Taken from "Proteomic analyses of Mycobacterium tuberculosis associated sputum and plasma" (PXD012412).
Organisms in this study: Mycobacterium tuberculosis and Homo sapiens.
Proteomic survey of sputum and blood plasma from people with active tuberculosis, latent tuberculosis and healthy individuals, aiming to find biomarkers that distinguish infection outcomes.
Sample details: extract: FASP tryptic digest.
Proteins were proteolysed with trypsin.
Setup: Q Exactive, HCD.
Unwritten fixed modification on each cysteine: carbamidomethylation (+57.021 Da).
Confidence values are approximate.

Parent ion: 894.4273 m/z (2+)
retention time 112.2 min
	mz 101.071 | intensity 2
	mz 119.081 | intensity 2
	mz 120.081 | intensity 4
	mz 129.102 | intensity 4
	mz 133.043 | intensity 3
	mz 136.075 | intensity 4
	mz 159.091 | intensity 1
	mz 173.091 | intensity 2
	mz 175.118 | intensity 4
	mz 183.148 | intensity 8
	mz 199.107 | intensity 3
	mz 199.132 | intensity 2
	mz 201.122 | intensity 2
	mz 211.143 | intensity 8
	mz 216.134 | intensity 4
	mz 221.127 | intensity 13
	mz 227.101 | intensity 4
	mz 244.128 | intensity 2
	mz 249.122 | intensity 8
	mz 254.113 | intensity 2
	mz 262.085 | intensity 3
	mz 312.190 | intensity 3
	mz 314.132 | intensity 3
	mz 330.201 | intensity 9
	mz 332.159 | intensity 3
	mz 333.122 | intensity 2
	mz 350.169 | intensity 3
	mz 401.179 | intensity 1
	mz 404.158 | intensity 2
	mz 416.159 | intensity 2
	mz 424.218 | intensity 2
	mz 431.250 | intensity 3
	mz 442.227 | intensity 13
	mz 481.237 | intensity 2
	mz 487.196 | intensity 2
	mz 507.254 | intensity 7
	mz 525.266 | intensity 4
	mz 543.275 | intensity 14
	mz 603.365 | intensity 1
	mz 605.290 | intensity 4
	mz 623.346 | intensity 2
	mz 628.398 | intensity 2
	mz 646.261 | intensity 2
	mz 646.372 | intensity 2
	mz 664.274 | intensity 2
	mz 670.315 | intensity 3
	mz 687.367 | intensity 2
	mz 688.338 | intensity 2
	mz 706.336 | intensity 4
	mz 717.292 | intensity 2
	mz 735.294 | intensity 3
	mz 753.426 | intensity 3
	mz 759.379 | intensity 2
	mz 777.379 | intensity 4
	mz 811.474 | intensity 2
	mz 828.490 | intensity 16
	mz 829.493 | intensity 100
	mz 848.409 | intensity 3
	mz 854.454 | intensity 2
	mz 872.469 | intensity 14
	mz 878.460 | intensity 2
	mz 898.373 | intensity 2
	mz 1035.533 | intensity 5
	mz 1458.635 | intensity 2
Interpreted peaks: 330.201 = y3 +PLT; 431.250 = y4 +T; 646.372 = y6 +SK; 872.469 = y8 +PE; 1035.533 = y9 +Y; 249.122 = b2 +TF; 350.169 = b3 +T; 1458.635 = b13; 312.190 = y3-H2O; 854.454 = y8-H2O; 332.159 = b3-H2O; 664.274 = b6-H2O; 898.373 = b8-H2O; 221.127 = a2; 244.128 = TAA internal; 314.132 = PES internal; 333.122 = CTA internal; 404.158 = CTAA internal; 442.227 = PESK internal; 543.275 = PESKT internal; 120.081 = imm(F); 133.043 = imm(C(cam)); 136.075 = imm(Y)
Putative peptide: TFTCTAAYPESKTPLT
P(correct): 90%
Molecular formula: C79H122N18O27S
Theoretical neutral mass: 1786.8448 Da
Error: -2.6 ppm
Intensity explained: 34%
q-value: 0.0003
From protein: Immunoglobulin heavy constant alpha 1 (IGHA1, P01876)
Precursor neutral mass: 1786.840 Da
Order not fixed by the main ion series: T1-F2, C4-A7, P9-E10, S11-K12, P14-T16